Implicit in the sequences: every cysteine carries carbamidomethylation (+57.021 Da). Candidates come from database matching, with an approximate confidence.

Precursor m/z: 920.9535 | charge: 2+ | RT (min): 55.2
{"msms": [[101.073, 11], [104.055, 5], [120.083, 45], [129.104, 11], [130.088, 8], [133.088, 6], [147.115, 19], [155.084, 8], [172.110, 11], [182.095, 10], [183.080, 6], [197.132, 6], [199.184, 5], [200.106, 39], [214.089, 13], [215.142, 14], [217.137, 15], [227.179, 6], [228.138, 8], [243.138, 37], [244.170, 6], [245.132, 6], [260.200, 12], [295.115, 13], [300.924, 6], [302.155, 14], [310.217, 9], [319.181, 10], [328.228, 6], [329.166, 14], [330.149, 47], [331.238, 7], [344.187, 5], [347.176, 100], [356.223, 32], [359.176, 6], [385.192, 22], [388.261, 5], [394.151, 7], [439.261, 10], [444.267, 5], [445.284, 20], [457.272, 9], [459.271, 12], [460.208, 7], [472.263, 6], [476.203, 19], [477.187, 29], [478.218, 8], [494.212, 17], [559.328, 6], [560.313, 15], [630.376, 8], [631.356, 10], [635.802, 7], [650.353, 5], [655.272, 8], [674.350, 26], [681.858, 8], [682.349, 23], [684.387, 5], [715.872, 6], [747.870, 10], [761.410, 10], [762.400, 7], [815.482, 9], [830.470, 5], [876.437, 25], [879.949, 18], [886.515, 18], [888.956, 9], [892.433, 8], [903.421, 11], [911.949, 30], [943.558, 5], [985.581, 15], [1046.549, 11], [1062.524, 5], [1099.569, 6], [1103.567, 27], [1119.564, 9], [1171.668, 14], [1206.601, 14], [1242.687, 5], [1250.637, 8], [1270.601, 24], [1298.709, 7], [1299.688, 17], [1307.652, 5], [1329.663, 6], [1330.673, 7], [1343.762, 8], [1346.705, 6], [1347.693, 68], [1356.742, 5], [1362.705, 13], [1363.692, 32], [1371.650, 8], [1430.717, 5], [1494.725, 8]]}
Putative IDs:
* QAFM[+15.9949]PFGGINMAN[+0.9840]NALK: 55%
* QAFM[+15.9949]PFGGIN[+0.9840]MANNALK: 40%
Too few site-determining ions to place the modification firmly.
Source protein: Formate acetyltransferase (pflB, A0A2R8A076)
Fragment assignments, taking the likeliest candidate:
ion	m/z
a1	101.073
imm M	104.055
imm F	120.083
y1-H2O	129.104
y1-NH3	130.088
y1	147.115
a2	172.110
b2-H2O	182.095
b2-NH3	183.080
b2	200.106
internal PF-CO	217.137
internal IN	228.138
internal PF	245.132
y2	260.200
internal FM[+15.9949]	295.115
internal PFG	302.155
a3	319.181
b3-H2O	329.166
b3-NH3	330.149
y3	331.238
b3	347.176
internal PFGG	359.176
y4	445.284
internal PFGGI	472.263
b4-H2O	476.203
b4-NH3	477.187
b4	494.212
y5	560.313
y6	631.356
y13++	674.350
y14-CH4SO++	715.872
y14++	747.870
y7	762.400
y8	876.437
prec-CH4SO++	888.956
prec-H2O++	911.949
y10	1046.549
y11	1103.567
y12	1250.637
y13-NH3	1330.673
y13	1347.693
y14	1494.725

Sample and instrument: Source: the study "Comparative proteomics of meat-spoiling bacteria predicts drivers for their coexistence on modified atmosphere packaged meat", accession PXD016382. Sample details: material: bacterial cells; medium: meat simulation medium; time: exponential growth phase. Proteolytic enzyme: trypsin. Spectra were acquired by HCD fragmentation; the instrument was Q Exactive HF-X.